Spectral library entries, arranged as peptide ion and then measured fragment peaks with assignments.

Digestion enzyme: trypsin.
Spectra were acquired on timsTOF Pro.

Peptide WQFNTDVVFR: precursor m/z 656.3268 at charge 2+
1261.583 (4%)
1180.578 (2%)
1140.560 (2%)
1126.571 (7%)
1125.556 (6%) = y9
1108.535 (15%) = y9-NH3
1090.518 (9%)
1023.552 (11%)
997.506 (100%) = y8
982.491 (4%)
981.509 (2%)
979.481 (5%)
943.416 (9%)
910.467 (24%)
850.440 (41%) = y7
847.410 (3%)
835.411 (3%)
833.420 (6%) = y7-NH3
825.507 (2%)
800.467 (2%)
797.381 (42%)
787.347 (2%)
770.319 (2%)
769.870 (2%)
756.337 (2%)
751.347 (2%)
736.397 (14%) = y6
722.834 (2%)
708.337 (2%)
706.374 (2%)
705.318 (2%)
680.301 (3%)
674.243 (2%)
649.806 (3%)
649.310 (2%)
647.812 (3%) = parent-NH3++
643.306 (2%)
640.801 (3%)
639.300 (16%)
638.809 (2%)
635.349 (20%) = y5
634.324 (15%)
631.270 (2%)
629.803 (2%)
624.290 (2%)
617.294 (2%)
606.253 (2%)
604.328 (4%)
590.348 (3%)
590.224 (3%)
589.343 (2%)
589.224 (2%)
574.776 (3%)
573.770 (2%)
568.269 (2%)
565.259 (2%)
560.810 (2%)
560.267 (2%)
554.766 (3%)
554.281 (4%) = y9-H2O++
552.208 (2%)
542.204 (4%)
533.276 (2%)
532.761 (2%)
520.322 (11%) = y4
519.293 (8%)
518.236 (2%)
510.745 (2%)
505.267 (8%)
498.235 (2%)
491.241 (4%)
478.207 (2%)
477.269 (2%)
470.248 (3%)
430.187 (3%)
421.253 (8%) = y3
413.161 (2%)
406.209 (14%)
405.204 (2%)
403.166 (13%)
393.183 (3%)
385.148 (5%)
357.155 (3%)
322.190 (3%) = y2
317.220 (2%)
317.147 (2%)
315.148 (9%) = b2
313.111 (2%)
307.142 (15%)
305.157 (4%) = y2-NH3
298.118 (8%) = b2-NH3
294.143 (8%)
290.079 (6%)
288.154 (2%)
274.118 (3%)
272.068 (5%)
262.081 (3%)
253.044 (2%)
240.079 (2%)
114.606 (2%)
How sure: 0.99